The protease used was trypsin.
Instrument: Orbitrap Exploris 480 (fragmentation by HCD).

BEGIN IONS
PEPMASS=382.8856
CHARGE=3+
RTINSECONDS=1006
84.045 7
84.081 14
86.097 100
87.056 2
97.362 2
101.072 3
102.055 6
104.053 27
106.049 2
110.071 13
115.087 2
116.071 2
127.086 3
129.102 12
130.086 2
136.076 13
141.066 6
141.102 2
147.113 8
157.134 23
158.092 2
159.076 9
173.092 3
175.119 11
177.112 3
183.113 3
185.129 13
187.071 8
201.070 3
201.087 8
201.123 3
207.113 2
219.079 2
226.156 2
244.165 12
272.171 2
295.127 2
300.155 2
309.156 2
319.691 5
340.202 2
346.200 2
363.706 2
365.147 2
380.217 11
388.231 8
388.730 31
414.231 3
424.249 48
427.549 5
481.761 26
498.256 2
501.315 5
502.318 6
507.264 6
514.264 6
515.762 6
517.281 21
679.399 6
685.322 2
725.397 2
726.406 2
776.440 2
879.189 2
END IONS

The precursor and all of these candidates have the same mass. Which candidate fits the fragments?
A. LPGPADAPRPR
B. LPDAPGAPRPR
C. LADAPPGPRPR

C fits best.

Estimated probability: 99%
Peaks accounted for: y1 175.119, y2 272.171, y6 679.399, y6 2+ 340.202, y7 2+ 388.730, y8 2+ 424.249, y9 2+ 481.761, y10 2+ 517.281, b2 185.129, b3 300.155, y1-NH3 158.092, y7-NH3 2+ 380.217, a2 157.134, internal AD-CO 159.076, internal AD 187.071, imm. L/I 86.097